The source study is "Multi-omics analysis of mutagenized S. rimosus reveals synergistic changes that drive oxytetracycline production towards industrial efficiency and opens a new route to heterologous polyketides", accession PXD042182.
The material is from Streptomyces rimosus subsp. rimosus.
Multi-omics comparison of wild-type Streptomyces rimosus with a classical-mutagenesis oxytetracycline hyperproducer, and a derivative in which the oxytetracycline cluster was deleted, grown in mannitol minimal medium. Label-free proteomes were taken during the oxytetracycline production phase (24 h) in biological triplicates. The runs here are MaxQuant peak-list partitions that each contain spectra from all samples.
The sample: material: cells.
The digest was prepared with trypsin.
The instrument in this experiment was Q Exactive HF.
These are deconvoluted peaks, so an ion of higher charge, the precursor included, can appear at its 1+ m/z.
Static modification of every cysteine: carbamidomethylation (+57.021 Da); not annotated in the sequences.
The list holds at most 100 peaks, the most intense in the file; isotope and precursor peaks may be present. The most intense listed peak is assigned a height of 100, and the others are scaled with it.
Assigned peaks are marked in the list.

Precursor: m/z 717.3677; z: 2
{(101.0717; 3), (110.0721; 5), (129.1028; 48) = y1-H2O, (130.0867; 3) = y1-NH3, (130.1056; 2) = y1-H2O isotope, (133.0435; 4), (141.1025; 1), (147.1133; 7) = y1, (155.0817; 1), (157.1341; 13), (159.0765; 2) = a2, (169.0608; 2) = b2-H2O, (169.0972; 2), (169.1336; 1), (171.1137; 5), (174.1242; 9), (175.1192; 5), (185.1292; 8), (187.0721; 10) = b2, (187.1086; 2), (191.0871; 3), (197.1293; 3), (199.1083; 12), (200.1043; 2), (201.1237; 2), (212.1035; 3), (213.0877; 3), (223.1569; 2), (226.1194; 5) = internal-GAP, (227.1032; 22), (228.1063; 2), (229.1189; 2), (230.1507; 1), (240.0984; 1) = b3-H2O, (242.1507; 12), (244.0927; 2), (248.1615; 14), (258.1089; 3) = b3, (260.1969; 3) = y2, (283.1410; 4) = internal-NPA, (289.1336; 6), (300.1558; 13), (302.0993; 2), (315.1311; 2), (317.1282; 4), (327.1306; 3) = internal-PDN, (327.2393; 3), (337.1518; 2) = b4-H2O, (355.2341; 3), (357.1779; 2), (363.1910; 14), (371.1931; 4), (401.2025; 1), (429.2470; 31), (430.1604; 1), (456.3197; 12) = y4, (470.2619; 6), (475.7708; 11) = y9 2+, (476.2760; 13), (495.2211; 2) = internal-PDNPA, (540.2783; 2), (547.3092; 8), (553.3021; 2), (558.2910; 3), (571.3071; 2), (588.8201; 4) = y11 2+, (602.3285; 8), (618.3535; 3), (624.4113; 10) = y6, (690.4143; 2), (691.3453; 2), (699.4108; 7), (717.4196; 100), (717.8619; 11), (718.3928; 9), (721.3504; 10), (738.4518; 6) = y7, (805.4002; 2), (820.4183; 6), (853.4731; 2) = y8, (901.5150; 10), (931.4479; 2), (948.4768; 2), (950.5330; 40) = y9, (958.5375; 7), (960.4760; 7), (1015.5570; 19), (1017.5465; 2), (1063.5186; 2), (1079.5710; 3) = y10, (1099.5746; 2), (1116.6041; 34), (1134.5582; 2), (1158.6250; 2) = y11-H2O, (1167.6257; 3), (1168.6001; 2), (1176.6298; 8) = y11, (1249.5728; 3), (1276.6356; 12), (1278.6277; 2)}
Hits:
- EGAPEPDNPAPVLK - confident
Calculated monoisotopic mass: 1432.7198 Da
Error: +0.7 ppm
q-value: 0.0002
Observed mass: 1432.721 Da
Order taken from the database: E1-G2, P9-A10, P11-V12